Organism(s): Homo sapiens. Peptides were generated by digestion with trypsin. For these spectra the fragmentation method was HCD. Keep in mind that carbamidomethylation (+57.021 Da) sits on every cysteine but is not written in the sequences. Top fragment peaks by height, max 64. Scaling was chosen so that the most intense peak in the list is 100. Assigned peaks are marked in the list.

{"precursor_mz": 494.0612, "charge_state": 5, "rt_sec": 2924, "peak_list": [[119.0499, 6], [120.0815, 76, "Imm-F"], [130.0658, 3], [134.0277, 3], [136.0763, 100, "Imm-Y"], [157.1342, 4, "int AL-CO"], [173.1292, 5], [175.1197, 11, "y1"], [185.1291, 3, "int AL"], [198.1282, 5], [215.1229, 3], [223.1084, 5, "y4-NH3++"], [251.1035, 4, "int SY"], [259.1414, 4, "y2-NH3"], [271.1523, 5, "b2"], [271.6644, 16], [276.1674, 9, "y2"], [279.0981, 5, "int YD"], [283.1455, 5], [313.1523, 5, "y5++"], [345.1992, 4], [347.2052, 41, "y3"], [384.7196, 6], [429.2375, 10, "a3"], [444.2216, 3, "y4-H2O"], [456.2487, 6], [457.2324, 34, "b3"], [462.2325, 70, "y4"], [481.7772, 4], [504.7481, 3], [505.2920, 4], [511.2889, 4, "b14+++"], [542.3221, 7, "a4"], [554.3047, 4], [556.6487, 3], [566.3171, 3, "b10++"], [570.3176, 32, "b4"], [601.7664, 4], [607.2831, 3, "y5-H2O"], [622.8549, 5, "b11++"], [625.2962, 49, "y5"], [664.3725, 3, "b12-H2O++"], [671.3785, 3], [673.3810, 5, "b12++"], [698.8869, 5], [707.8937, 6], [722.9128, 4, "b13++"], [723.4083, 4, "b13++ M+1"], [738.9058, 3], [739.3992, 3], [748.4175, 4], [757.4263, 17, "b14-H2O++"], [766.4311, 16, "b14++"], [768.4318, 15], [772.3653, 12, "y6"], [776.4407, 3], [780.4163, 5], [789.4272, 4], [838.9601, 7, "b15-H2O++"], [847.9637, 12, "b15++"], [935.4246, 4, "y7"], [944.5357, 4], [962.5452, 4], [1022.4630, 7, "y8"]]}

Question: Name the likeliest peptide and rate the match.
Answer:
1. RNWIPAGKHALTVSYFYDATR, probability 99%

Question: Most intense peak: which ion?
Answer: That peak, m/z 136.0763, is Imm-Y: the immonium ion of tyrosine.

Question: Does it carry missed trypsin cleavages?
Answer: Missed sites: 2, after R1 and K8.

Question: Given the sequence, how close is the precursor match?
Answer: The expected m/z is 494.0594, making the error +3.7 ppm.

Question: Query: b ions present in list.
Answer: b2, b3, b4, b10, b11, b12, b13, b14 and b15.